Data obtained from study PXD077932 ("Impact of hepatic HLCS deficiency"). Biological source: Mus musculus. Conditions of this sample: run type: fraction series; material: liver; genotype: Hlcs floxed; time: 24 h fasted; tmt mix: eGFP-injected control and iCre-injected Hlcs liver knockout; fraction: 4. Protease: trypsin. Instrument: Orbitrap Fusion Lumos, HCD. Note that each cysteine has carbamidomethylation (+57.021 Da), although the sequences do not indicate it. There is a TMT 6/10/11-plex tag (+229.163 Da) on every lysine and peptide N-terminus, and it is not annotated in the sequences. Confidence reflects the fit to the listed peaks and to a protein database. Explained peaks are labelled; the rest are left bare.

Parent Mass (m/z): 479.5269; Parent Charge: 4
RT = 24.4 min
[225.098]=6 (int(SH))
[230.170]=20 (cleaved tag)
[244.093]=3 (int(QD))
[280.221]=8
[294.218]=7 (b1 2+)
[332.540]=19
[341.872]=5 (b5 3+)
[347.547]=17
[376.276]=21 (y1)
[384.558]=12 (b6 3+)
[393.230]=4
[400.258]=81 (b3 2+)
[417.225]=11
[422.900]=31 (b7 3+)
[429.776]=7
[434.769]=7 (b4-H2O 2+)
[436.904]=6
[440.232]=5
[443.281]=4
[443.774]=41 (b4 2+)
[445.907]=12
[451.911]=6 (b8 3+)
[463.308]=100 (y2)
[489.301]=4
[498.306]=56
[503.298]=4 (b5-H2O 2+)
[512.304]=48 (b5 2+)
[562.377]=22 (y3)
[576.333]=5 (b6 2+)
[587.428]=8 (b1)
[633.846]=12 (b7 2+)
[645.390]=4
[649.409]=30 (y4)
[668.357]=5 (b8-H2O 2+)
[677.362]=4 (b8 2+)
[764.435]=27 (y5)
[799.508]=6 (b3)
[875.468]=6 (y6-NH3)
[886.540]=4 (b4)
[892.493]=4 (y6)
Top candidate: KPDSHQDSVSK (0.99)
Mods: only the fixed ones
Formula: C74[13C]12H142N19[15N]3O26
Matched intensity: 77%
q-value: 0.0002
Protein's organism: Mus musculus
Neutral mass: 1914.078 Da